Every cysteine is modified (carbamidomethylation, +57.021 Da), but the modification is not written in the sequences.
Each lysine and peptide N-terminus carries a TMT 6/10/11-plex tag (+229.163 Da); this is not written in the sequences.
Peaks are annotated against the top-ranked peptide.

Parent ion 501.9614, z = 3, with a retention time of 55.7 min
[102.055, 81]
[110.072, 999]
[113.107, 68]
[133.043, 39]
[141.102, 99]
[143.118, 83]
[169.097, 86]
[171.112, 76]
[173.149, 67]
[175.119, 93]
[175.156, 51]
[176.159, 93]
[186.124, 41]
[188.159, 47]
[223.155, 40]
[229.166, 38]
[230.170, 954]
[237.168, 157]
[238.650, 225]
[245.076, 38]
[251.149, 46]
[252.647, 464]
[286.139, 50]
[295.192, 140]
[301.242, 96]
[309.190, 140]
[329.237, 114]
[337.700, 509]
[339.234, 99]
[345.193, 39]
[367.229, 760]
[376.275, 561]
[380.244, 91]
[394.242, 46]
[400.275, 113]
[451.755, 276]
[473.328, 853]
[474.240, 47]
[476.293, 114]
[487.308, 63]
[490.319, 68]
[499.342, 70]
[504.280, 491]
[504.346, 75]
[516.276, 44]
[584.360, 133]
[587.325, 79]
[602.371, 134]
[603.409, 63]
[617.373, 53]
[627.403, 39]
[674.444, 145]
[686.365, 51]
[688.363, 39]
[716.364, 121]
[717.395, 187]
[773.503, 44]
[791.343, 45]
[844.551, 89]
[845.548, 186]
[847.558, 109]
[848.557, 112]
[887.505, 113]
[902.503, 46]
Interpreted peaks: y1 (376.275); y2 (473.328); y2²⁺ (237.168); y3 (602.371); y4 (717.395); y6 (887.505); b1 (367.229); b2²⁺ (252.647); b3 (617.373); b3²⁺ (309.190); b4²⁺ (337.700); b5²⁺ (394.242); b6 (902.503); b6²⁺ (451.755); b7²⁺ (516.276); y3-H2O (584.360); a1 (339.234); a2 (476.293); internal-LG-CO (143.118); internal-LG (171.112); internal-HL-CO (223.155); internal-DE (245.076); internal-HL (251.149); internal-GLD (286.139); Imm-E (102.055); Imm-H (110.072); tag ion (230.170)
Sequence: HHLGLDEPK (99%)
Modifications: only the fixed ones
Elemental formula: C62[13C]8H112N16[15N]2O18
Calculated mass: 1502.8611 Da
Order not fixed by the main ion series: none

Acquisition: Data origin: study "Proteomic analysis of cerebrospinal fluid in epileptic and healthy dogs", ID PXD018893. Taxonomy: Canis lupus familiaris. Conditions of this sample: material: cerebrospinal fluid. The protease used was trypsin. Instrument: Q Exactive Plus.